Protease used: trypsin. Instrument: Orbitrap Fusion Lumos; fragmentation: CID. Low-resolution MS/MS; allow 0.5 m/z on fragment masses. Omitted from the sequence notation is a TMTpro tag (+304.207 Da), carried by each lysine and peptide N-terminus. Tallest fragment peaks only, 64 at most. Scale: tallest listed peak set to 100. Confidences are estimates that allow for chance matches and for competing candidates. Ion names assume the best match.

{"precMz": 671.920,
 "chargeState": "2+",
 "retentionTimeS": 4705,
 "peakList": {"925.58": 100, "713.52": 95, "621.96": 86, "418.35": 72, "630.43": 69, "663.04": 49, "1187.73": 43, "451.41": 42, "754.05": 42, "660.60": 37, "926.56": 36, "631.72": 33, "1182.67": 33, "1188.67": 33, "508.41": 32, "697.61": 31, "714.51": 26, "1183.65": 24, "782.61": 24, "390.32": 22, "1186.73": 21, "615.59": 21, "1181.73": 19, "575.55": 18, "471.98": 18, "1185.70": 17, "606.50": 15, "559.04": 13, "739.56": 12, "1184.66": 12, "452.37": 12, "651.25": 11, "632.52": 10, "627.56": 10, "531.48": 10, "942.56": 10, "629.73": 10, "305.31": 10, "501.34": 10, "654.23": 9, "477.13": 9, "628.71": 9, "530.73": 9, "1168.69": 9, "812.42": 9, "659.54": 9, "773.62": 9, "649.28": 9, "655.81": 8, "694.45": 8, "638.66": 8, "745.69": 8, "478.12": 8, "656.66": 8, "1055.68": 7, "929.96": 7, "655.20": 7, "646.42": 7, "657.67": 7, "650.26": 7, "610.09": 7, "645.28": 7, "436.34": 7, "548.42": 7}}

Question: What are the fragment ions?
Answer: 390.32: a1; 418.35: b1; 630.43: b3; 663.04: parent-H2O^2; 713.52: y6; 714.51: y6 M+1; 925.58: y8; 926.56: y8 M+1; 942.56: b6; 1055.68: b7; 1168.69: b8

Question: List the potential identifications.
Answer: LPDLQAILR [95%]

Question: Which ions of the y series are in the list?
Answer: y6 and y8.

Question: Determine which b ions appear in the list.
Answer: b1, b3, b6, b7 and b8.